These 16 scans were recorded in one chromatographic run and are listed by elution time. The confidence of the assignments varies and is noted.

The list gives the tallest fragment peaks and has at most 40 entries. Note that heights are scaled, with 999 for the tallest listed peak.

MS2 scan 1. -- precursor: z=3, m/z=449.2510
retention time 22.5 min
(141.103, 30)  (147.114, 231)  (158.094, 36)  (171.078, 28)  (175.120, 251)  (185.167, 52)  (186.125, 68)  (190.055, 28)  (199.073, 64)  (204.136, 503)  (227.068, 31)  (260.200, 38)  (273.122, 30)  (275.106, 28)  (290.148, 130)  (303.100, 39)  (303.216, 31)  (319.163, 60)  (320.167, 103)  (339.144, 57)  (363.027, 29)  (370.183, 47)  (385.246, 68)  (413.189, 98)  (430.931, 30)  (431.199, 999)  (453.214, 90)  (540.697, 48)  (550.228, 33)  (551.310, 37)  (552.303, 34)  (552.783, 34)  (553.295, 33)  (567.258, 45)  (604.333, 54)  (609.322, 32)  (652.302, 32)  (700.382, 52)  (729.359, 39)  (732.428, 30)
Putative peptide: KLDQEKETNLK
Est. probability: 90%
Calculated mass: 1344.7249 Da; Mass error: +4.7 ppm; Share of listed intensity explained: 11%; Bond coverage: 6 of 10; Protein: Glucosidase 2 subunit beta (101746261, L8B6C5); Residues: 216-226
Marked peaks:
m/z 147.114: y1
m/z 260.200: y2
m/z 552.783: y9²⁺
m/z 604.333: y5
m/z 609.322: y10²⁺
m/z 732.428: y6

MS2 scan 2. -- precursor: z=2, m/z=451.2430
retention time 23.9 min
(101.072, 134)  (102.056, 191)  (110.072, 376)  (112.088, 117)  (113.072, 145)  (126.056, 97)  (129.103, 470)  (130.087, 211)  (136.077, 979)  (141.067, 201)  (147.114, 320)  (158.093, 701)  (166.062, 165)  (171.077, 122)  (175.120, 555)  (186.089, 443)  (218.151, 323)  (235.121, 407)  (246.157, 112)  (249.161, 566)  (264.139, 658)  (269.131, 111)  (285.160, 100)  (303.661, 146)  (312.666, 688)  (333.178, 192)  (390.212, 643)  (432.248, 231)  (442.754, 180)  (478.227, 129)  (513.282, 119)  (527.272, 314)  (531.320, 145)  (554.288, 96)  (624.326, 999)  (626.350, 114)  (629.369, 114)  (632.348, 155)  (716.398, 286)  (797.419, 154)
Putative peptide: NAGQVVDAK
Est. probability: 99%
Calculated mass: 900.4665 Da; Mass error: +5.5 ppm; Share of listed intensity explained: 29%; Bond coverage: 6 of 8
Marked peaks:
m/z 101.072: immonium Q
m/z 129.103: y1-H2O
m/z 130.087: y1-NH3
m/z 147.114: y1
m/z 158.093: a2
m/z 186.089: b2
m/z 218.151: y2
m/z 285.160: internal-GQV
m/z 333.178: y3
m/z 432.248: y4
m/z 531.320: y5
m/z 716.398: y7

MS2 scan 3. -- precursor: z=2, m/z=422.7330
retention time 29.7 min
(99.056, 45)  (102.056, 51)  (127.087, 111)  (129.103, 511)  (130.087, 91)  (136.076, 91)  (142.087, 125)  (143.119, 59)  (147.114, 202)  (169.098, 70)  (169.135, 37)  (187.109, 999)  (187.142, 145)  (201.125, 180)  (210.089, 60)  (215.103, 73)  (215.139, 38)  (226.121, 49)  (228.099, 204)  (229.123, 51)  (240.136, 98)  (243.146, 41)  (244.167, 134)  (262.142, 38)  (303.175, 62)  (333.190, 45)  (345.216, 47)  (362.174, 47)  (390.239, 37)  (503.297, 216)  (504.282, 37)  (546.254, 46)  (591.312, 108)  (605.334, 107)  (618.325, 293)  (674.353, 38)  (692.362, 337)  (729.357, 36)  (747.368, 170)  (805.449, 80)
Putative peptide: [-17.0265]-QKPYTPK
Est. probability: 90%
Calculated mass: 843.4491 Da; Mass error: +2.8 ppm; Share of listed intensity explained: 25%; Bond coverage: 4 of 6
Marked peaks:
m/z 129.103: y1-H2O
m/z 130.087: y1-NH3
m/z 136.076: immonium Y
m/z 147.114: y1
m/z 240.136: b2
m/z 244.167: y2
m/z 345.216: y3
m/z 605.334: y5
Apparently also in the isolation window: DVGSTITSNKDK/3 at m/z 422.22, with b2 215.103, y2 262.142, y3 390.239, y4 504.282, y5 591.312, y6 692.362, y7 805.449

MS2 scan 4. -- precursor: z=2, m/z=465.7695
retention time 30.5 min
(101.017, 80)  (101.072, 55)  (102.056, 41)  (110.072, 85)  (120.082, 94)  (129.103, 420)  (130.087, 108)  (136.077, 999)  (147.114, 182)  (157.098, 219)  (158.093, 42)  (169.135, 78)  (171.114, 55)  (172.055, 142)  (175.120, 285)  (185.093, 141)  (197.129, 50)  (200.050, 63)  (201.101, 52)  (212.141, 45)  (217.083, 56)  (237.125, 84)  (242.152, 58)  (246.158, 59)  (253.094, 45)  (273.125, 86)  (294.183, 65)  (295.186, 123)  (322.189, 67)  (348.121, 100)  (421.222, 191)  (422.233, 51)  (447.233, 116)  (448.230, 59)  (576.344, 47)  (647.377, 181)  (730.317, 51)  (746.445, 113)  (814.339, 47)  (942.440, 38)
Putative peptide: SPVAVQTTK
Est. probability: 99%
Calculated mass: 929.5182 Da; Mass error: +6.7 ppm; Share of listed intensity explained: 30%; Bond coverage: 4 of 8; Protein: Delta(3,5)-Delta(2,4)-dienoyl-CoA isomerase, mitochondrial (A0A8R1WHR0); Residues: 248-256
Marked peaks:
m/z 101.072: immonium Q
m/z 129.103: y1-H2O
m/z 130.087: y1-NH3
m/z 147.114: y1
m/z 157.098: a2
m/z 185.093: b2
m/z 576.344: y5
m/z 647.377: y6
m/z 746.445: y7

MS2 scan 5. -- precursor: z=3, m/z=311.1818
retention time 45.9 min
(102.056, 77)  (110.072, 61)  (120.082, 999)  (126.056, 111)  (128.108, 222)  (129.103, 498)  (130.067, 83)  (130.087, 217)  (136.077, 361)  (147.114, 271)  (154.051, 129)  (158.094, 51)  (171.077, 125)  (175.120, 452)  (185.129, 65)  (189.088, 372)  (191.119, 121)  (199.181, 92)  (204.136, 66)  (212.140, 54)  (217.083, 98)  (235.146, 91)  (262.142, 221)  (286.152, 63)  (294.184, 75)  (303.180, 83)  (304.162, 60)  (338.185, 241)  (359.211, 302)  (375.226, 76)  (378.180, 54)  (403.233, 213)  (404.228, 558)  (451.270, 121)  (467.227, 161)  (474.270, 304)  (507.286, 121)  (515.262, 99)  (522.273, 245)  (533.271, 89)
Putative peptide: LKEWIDK
Est. probability: 90%
Calculated mass: 930.5175 Da; Mass error: +6.5 ppm; Share of listed intensity explained: 18%; Bond coverage: 3 of 6
Marked peaks:
m/z 102.056: immonium E
m/z 129.103: y1-H2O
m/z 130.087: y1-NH3
m/z 147.114: y1
m/z 262.142: y2
m/z 375.226: y3

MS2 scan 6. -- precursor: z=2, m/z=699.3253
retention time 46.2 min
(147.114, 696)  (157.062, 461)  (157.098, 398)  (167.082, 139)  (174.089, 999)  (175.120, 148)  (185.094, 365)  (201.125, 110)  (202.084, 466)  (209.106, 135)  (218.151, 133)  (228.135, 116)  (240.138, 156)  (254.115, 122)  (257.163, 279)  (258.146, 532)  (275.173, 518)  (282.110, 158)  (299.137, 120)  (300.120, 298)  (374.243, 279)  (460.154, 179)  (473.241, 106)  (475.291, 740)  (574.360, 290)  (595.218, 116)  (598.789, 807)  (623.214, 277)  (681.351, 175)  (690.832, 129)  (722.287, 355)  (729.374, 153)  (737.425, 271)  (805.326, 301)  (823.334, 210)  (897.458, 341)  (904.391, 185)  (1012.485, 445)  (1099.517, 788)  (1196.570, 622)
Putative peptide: NSPSDC[+57.0215]YVTVQK
Est. probability: 99%
Calculated mass: 1396.6293 Da; Mass error: +4.8 ppm; Share of listed intensity explained: 81%; Bond coverage: 10 of 11
Marked peaks:
m/z 147.114: y1
m/z 157.098: internal-SP-CO
m/z 167.082: internal-SP-H2O
m/z 174.089: a2
m/z 185.094: internal-SP
m/z 201.125: internal-VT
m/z 202.084: b2
m/z 228.135: internal-VQ
m/z 257.163: y2-H2O
m/z 258.146: y2-NH3
m/z 275.173: y2
m/z 282.110: b3-NH3
m/z 299.137: b3
m/z 300.120: internal-PSD
m/z 374.243: y3
m/z 460.154: internal-PSDC[+57.0215]
m/z 475.291: y4
m/z 574.360: y5
m/z 598.789: y10²⁺
m/z 623.214: internal-PSDC[+57.0215]Y
m/z 722.287: internal-PSDC[+57.0215]YV
m/z 737.425: y6
m/z 897.458: y7
m/z 1012.485: y8
m/z 1099.517: y9
m/z 1196.570: y10

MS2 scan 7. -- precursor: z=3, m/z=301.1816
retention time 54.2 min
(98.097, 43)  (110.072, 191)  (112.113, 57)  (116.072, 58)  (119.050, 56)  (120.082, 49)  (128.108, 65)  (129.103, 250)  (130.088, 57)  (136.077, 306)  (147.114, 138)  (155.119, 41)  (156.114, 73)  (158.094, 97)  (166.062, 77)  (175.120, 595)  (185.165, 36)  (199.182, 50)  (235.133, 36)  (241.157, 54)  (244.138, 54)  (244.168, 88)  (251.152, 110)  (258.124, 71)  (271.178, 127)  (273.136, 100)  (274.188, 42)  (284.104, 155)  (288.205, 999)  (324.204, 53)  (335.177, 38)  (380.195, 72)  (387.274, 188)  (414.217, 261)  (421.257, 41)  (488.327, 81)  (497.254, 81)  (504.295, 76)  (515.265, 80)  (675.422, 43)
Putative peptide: WNIISLR
Est. probability: 80%
Marked peaks:
m/z 158.094: y1-NH3
m/z 175.120: y1
m/z 271.178: y2-NH3
m/z 273.136: a2
m/z 284.104: b2-NH3
m/z 288.205: y2
m/z 414.217: b3
m/z 488.327: y4

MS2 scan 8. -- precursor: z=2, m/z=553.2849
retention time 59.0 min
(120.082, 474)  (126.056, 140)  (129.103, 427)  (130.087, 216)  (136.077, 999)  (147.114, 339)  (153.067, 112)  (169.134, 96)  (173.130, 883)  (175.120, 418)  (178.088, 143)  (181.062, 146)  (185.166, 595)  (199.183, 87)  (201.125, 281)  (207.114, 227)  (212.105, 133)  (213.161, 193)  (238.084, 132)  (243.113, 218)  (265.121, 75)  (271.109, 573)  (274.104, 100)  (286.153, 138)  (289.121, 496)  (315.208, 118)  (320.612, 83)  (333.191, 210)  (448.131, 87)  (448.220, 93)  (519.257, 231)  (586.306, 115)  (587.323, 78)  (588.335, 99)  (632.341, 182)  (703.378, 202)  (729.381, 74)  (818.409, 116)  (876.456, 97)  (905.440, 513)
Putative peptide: SLSDALADSAR
Est. probability: 90%
Calculated mass: 1104.5411 Da; Mass error: +12.8 ppm; Share of listed intensity explained: 32%; Bond coverage: 8 of 10
Marked peaks:
m/z 173.130: a2
m/z 175.120: y1
m/z 201.125: b2
m/z 274.104: internal-SDA
m/z 333.191: y3
m/z 448.220: y4
m/z 519.257: y5
m/z 632.341: y6
m/z 703.378: y7
m/z 818.409: y8
m/z 905.440: y9

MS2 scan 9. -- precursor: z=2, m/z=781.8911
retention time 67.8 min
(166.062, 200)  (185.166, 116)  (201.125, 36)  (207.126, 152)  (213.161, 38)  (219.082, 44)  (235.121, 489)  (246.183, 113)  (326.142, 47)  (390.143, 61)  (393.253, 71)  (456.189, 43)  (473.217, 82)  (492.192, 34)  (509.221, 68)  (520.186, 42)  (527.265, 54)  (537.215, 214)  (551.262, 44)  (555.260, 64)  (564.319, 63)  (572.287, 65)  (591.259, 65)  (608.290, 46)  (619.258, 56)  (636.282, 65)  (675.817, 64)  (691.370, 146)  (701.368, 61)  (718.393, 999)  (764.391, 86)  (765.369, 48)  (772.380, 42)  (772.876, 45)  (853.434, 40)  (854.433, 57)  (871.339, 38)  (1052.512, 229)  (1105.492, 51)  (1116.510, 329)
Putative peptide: LVPHPNSYFM[+15.9949]DVK
Est. probability: 90%
Calculated mass: 1561.7599 Da; Mass error: +5.0 ppm; Share of listed intensity explained: 15%; Bond coverage: 3 of 12; Protein: 40S ribosomal protein S27 (RpS27, Q5UAL6); Residues: 24-36
Marked peaks:
m/z 185.166: a2
m/z 213.161: b2
m/z 246.183: y2
m/z 675.817: y11²⁺
m/z 772.876: precursor-H2O²⁺
m/z 1116.510: y9

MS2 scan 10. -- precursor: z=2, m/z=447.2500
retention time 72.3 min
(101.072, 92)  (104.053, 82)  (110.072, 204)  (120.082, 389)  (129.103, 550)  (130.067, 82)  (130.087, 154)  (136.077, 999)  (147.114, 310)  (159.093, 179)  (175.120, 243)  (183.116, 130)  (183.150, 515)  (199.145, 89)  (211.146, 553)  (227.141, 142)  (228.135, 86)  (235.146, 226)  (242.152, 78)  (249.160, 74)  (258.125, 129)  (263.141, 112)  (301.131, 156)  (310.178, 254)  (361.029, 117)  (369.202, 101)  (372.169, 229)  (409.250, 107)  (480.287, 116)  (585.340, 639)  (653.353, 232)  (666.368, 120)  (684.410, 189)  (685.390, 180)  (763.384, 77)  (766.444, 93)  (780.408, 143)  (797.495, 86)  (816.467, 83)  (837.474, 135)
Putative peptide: INWAVYK
Est. probability: 99%
Calculated mass: 892.4807 Da; Mass error: +5.3 ppm; Share of listed intensity explained: 39%; Bond coverage: 6 of 6; Protein: ATP synthase subunit d, mitochondrial (100101181, Q1HPP3); Residues: 51-57
Marked peaks:
m/z 129.103: y1-H2O
m/z 130.087: y1-NH3
m/z 136.077: immonium Y
m/z 147.114: y1
m/z 159.093: immonium W
m/z 228.135: b2
m/z 310.178: y2
m/z 372.169: internal-NWA
m/z 409.250: y3
m/z 480.287: y4
m/z 666.368: y5
m/z 763.384: y6-NH3
m/z 780.408: y6

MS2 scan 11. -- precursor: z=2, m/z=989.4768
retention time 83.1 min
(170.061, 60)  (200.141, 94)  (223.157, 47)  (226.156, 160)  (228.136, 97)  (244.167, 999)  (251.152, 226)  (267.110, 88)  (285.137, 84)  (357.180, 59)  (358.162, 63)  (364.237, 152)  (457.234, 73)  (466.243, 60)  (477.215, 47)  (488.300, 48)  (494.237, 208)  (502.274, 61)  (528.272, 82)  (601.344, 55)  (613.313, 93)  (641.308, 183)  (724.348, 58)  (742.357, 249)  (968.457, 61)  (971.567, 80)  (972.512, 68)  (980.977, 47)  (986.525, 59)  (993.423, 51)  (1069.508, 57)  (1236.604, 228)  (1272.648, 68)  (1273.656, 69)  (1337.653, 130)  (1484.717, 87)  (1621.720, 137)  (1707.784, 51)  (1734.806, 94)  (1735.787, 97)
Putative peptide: NLEHFTPETYSNMGIPK
Est. probability: 99%
Calculated mass: 1976.9302 Da; Mass error: +4.5 ppm; Share of listed intensity explained: 70%; Bond coverage: 9 of 16; Protein: VMP30.1 (VMP30.1, I0E0A1); Residues: 84-100
Marked peaks:
m/z 200.141: a2
m/z 226.156: y2-H2O
m/z 228.136: b2
m/z 244.167: y2
m/z 267.110: internal-EH
m/z 285.137: internal-HF
m/z 357.180: b3
m/z 466.243: a4
m/z 477.215: b4-NH3
m/z 494.237: b4
m/z 613.313: a5
m/z 641.308: b5
m/z 724.348: b6-H2O
m/z 742.357: b6
m/z 968.457: b8
m/z 980.977: precursor-NH3²⁺
m/z 1069.508: b9
m/z 1236.604: y11
m/z 1337.653: y12
m/z 1484.717: y13
m/z 1621.720: b14
m/z 1734.806: b15

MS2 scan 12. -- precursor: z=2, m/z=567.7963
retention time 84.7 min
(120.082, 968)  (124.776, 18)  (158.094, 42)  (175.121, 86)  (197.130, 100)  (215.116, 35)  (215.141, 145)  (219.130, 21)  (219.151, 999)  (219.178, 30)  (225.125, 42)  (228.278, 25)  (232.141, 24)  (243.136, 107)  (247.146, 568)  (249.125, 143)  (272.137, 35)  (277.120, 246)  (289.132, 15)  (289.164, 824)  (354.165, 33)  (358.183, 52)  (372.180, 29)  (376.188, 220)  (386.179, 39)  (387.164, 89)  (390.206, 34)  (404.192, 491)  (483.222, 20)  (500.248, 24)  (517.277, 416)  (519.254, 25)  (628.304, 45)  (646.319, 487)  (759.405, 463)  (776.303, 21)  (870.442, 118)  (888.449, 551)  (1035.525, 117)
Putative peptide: VFEIEIDGGR
Est. probability: 99%
Calculated mass: 1133.5717 Da; Mass error: +5.6 ppm; Share of listed intensity explained: 96%; Bond coverage: 9 of 9
Marked peaks:
m/z 120.082: immonium F
m/z 158.094: y1-NH3
m/z 175.121: y1
m/z 215.116: y2-NH3
m/z 215.141: internal-EI-CO
m/z 219.151: a2
m/z 225.125: internal-EI-H2O
m/z 232.141: y2
m/z 243.136: internal-EI
m/z 247.146: b2
m/z 249.125: internal-FE-CO
m/z 272.137: y3-NH3
m/z 277.120: internal-FE
m/z 289.164: y3
m/z 354.165: internal-EIE-H2O
m/z 358.183: b3-H2O
m/z 372.180: internal-EIE
m/z 376.188: b3
m/z 386.179: y4-H2O
m/z 387.164: y4-NH3
m/z 390.206: internal-FEI
m/z 404.192: y4
m/z 500.248: y5-NH3
m/z 517.277: y5
m/z 628.304: y6-H2O
m/z 646.319: y6
m/z 759.405: y7
m/z 870.442: y8-H2O
m/z 888.449: y8
m/z 1035.525: y9

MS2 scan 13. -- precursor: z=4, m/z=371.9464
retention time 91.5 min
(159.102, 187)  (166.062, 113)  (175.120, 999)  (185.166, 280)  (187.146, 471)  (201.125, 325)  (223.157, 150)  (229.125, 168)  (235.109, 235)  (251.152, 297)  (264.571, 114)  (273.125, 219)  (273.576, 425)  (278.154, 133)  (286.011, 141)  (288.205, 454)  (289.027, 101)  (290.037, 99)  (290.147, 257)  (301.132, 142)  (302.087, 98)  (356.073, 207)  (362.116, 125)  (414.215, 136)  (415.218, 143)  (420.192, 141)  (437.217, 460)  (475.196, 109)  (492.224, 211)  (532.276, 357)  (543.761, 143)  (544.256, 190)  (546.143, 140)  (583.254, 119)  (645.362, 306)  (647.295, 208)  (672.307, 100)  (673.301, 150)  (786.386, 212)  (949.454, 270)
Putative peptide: ATLLHYLEEHMK
Est. probability: 90%
Calculated mass: 1483.7493 Da; Mass error: +4.8 ppm; Share of listed intensity explained: 14%; Bond coverage: 7 of 11; Protein: PX domain-containing protein (A0A8R2C8T5); Residues: 437-448
Marked peaks:
m/z 278.154: y2
m/z 415.218: y3
m/z 543.761: y8²⁺
m/z 544.256: y4
m/z 673.301: y5
m/z 786.386: y6
m/z 949.454: y7

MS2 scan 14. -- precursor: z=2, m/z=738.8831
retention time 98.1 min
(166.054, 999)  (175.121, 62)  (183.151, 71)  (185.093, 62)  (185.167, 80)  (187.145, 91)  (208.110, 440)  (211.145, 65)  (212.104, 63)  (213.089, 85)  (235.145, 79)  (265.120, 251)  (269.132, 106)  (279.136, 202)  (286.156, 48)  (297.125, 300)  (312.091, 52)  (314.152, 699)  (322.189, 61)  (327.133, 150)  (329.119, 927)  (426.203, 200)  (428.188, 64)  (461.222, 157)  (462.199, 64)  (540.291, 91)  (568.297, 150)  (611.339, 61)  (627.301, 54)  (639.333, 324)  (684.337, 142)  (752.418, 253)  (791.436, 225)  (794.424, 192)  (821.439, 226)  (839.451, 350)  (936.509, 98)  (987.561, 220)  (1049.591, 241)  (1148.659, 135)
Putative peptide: DPNYPVPIEFSAK
Est. probability: 90%
Calculated mass: 1475.7296 Da; Mass error: +14.9 ppm; Share of listed intensity explained: 9%; Bond coverage: 4 of 12; Protein: Nuclear pore complex protein Nup154 (A0A8R2LXZ4); Residues: 645-657
Marked peaks:
m/z 185.093: a2
m/z 213.089: b2
m/z 327.133: b3
m/z 791.436: y7
m/z 987.561: y9

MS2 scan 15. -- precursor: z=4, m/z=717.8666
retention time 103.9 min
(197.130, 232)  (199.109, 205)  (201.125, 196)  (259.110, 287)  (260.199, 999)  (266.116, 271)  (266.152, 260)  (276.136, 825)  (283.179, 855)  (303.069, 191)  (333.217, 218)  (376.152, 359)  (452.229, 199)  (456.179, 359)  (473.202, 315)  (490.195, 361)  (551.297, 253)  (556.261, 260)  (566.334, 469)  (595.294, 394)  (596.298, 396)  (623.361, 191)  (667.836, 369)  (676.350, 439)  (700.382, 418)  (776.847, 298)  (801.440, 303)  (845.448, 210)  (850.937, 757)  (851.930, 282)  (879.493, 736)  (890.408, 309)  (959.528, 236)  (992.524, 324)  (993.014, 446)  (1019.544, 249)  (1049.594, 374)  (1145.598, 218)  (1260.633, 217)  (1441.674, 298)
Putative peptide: NPYDIPGKPSVPTLEDWDVDRVDLK
Est. probability: 90%
Calculated mass: 2867.4341 Da; Mass error: +1.1 ppm; Share of listed intensity explained: 33%; Bond coverage: 7 of 24; Protein: Hemolin (A0A8R2M820); Residues: 4055-4079
Marked peaks:
m/z 260.199: y2
m/z 283.179: internal-PGK
m/z 376.152: internal-PYD
m/z 490.195: b4
m/z 566.334: internal-PGKPSV
m/z 850.937: y14²⁺
m/z 959.528: y8
m/z 992.524: y17²⁺
m/z 1145.598: y9
m/z 1260.633: y10

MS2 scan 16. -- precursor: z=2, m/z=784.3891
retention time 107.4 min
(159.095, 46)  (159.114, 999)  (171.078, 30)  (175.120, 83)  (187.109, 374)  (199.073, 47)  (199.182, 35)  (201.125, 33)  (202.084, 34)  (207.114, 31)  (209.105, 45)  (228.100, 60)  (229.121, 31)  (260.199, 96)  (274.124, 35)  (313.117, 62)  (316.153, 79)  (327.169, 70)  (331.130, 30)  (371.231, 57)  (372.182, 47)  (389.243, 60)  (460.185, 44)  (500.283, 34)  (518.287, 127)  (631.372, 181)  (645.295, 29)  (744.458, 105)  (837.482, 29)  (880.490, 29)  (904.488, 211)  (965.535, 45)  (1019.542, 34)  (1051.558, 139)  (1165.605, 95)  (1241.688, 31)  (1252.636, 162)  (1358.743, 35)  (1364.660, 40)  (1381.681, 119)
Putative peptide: SVESNFC[+57.0215]ILEELK
Est. probability: 99%
Calculated mass: 1566.7600 Da; Mass error: +2.4 ppm; Share of listed intensity explained: 80%; Bond coverage: 10 of 12; Protein: Probable arginine--tRNA ligase, cytoplasmic (101737924, A0A8R1WK71); Residues: 92-104
Marked peaks:
m/z 159.114: a2
m/z 187.109: b2
m/z 201.125: internal-VE-CO
m/z 202.084: internal-SN
m/z 229.121: internal-VE
m/z 260.199: y2
m/z 274.124: internal-C[+57.0215]I
m/z 313.117: internal-ESN-H2O
m/z 316.153: b3
m/z 331.130: internal-ESN
m/z 371.231: y3-H2O
m/z 372.182: internal-LEE
m/z 389.243: y3
m/z 518.287: y4
m/z 631.372: y5
m/z 744.458: y6
m/z 904.488: y7
m/z 1051.558: y8
m/z 1165.605: y9
m/z 1252.636: y10
m/z 1364.660: y11-NH3
m/z 1381.681: y11

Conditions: Taxon: Bombyx mori. Sample conditions: material: whole animal; time: egg, freshly laid (white); stage: egg. Protease for the digest: trypsin. Instrument and fragmentation method: Orbitrap Exploris 480, HCD.